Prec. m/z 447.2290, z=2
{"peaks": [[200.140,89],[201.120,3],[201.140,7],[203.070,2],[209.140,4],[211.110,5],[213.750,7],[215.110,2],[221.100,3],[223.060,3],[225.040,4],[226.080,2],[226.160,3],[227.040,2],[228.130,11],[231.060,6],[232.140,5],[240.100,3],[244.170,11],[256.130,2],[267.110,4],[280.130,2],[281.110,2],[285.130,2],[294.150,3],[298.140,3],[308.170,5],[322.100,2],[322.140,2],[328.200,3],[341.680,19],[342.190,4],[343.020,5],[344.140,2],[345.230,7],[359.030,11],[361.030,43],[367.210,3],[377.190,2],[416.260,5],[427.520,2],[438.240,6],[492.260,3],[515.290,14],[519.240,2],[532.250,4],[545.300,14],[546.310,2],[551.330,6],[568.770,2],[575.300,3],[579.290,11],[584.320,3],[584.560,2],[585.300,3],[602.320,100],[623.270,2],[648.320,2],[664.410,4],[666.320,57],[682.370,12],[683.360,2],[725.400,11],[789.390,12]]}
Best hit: NISSM(+15.99)LGR
Conf.: 0.99
Modifications: oxidation on M5
Molecular formula: C35H64N12O13S
Theoretical neutral mass: 892.4437 Da
Error: -0.2 ppm
Matched intensity: 53%
Bond coverage: 5 of 7
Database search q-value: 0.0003
Source protein: D-beta-hydroxybutyrate dehydrogenase, mitochondrial (Bdh1, P29147)
Protein's organism: Rattus norvegicus
Peptide ends: one end was not made by the enzyme
Annotation: {"a2": 200.140, "b2-NH3": 211.110, "y2-NH3": 215.110, "b2": 228.130, "y2": 232.140, "b3-NH3": 298.140, "y3-NH3": 328.200, "y3": 345.230, "y4": 492.260, "y5-CH4SO": 515.290, "y5": 579.290, "y6-CH4SO": 602.320, "y6-H2O": 648.320, "y6": 666.320}

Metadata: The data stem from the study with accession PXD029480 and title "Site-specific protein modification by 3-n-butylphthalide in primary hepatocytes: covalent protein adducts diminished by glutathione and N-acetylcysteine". Organism(s): Rattus norvegicus. Digestion of the proteins employed trypsin. Instrument = Q Exactive HF-X.